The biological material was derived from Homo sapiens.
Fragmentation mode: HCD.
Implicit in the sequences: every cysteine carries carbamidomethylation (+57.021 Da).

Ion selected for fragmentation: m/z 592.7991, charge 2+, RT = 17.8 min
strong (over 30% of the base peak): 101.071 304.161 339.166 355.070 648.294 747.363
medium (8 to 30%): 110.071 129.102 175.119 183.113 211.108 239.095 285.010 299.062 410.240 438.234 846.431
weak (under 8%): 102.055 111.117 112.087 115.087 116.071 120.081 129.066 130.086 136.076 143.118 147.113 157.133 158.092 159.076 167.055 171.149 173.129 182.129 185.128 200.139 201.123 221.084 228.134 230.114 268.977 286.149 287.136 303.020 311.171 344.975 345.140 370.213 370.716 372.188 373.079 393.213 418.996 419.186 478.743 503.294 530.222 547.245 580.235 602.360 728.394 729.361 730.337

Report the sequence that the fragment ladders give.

The 2+ precursor at m/z 592.7991 corresponds to a neutral mass of 1183.584 Da.

y-ion ladder, read starting at the C-terminus, from H2O plus a proton (19.018):
y1 175.119: +156.101 = R
y2 304.161: +129.042 = E
y3 419.186: +115.025 = D
y4 547.245: +128.059 = Q
y5 648.294: +101.049 = T
y6 747.363: +99.069 = V
y7 846.431: +99.068 = V
MH+ exceeds the last y ion by 338.16, corresponding to an open gap

b ions, from the N-terminus, starting at a proton (1.007):
b ion 211.108: +210.101 = an open gap
b ion 339.166: +128.058 = Q
b ion 438.234: +99.068 = V

Together the steps give [210.101]QVVTQDER, with each open stretch written as its mass.

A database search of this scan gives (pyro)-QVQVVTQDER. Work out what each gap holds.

(pyro)-QV weighs 210.100, for the gap of 210.101.
The whole peptide comes to 1183.583 Da, against 1183.584 measured.

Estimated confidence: very strong
Assignments:
m/z 175.119: y(1)
m/z 304.161: y(2)
m/z 419.186: y(3)
m/z 547.245: y(4)
m/z 648.294: y(5)
m/z 747.363: y(6)
m/z 846.431: y(7)
m/z 211.108: b(2)
m/z 339.166: b(3)
m/z 438.234: b(4)
m/z 158.092: y(1)-17
m/z 286.149: y(2)-18
m/z 287.136: y(2)-17
m/z 530.222: y(4)-17
m/z 730.337: y(6)-17
m/z 478.743: y(8)-18^2
m/z 183.113: a(2)
m/z 311.171: a(3)
m/z 410.240: a(4)
m/z 173.129: internal VT-28
m/z 200.139: internal VQ-28
m/z 201.123: internal VT
m/z 228.134: internal VQ
m/z 230.114: internal TQ
m/z 345.140: internal TQD
m/z 101.071: immonium Q
m/z 102.055: immonium E
m/z 112.087: immonium R-17